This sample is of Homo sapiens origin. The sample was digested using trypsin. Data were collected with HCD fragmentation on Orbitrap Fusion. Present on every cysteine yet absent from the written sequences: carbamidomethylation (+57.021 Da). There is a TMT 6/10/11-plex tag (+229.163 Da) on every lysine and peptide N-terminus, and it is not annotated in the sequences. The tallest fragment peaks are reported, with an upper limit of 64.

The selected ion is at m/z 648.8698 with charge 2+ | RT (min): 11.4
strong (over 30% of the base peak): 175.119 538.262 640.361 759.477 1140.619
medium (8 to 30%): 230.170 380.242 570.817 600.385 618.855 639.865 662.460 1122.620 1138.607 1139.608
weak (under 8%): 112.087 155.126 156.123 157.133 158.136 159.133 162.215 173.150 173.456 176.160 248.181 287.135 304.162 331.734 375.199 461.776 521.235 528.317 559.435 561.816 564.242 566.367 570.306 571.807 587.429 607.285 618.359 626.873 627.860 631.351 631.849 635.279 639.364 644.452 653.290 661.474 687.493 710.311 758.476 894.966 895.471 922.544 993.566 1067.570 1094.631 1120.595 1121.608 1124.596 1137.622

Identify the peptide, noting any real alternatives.
KGN(deam)YAER (confidence 0.99)

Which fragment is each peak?
175.119 y1, 304.162 y2, 375.199 y3, 538.262 y4, 653.290 y5, 710.311 y6, 587.429 b1, 644.452 b2, 759.477 b3, 922.544 b4, 461.776 b4(2+), 1122.620 b6, 561.816 b6(2+), 287.135 y2-NH3, 521.235 y4-NH3, 635.279 y5-H2O, 559.435 a1, 1094.631 a6, 639.865 p-H2O(2+), 640.361 p-NH3(2+), 112.087 imm R-NH3, 230.170 intact tag

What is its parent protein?
Histone H2A type 1-A (H2AC1, Q96QV6), residues 37 to 43; the same sequence is also encoded elsewhere (other genes: 8).

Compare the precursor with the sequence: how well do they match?
The m/z calculates to 648.8692, so the error is +0.8 ppm.

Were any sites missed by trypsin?
The sequence shows 1: after K1.